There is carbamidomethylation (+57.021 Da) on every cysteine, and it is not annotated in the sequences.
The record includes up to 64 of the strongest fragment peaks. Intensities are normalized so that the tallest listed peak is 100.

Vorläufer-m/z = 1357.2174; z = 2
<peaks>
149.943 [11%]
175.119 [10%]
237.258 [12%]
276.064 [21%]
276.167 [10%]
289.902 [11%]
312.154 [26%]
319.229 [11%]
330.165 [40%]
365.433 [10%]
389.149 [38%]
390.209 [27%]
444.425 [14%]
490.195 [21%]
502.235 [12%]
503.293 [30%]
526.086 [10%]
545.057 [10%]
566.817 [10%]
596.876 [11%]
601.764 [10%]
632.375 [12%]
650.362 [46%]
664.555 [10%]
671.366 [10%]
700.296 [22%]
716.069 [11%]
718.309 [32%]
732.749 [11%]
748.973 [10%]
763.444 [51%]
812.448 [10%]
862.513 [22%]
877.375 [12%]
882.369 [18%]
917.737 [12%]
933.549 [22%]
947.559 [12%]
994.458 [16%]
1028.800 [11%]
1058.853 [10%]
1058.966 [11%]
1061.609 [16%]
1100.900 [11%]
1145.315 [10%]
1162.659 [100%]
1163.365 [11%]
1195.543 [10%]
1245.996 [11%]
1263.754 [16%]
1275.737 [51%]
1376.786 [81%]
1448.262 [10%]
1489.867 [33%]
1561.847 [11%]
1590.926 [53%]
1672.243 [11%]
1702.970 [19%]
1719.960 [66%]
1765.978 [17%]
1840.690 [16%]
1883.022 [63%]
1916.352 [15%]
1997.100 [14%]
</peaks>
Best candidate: LDTLCDLYETLTITQAVIFLNTR
Reliability: 0.50
Lower-ranked matches: LDTLCDLYETLTITQAVIFINTR (0.50)
Assigned peaks (best match): 175.119 y1+; 276.167 y2+; 390.209 y3+; 503.293 y4+; 650.362 y5+; 763.444 y6+; 862.513 y7+; 933.549 y8+; 1061.609 y9+; 1162.659 y10+; 1275.737 y11+; 1376.786 y12+; 1489.867 y13+; 1590.926 y14+; 1719.960 y15+; 1883.022 y16+; 330.165 b3+; 718.309 b6+; 994.458 b8+; 312.154 b3-H2O+; 700.296 b6-H2O+; 276.064 int(CD); 389.149 int(LCD); 490.195 int(DTLC); 502.235 int(LCDL)

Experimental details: Source species: Homo sapiens. Sample conditions: clinical group: histologically normal; time: adult; material: testis; extract: SDS-PAGE gel protein fractionation; method: gel fractionation, LTQ Orbitrap Elite; fraction: 15. Peptides were generated by digestion with trypsin. For these spectra the fragmentation method was HCD.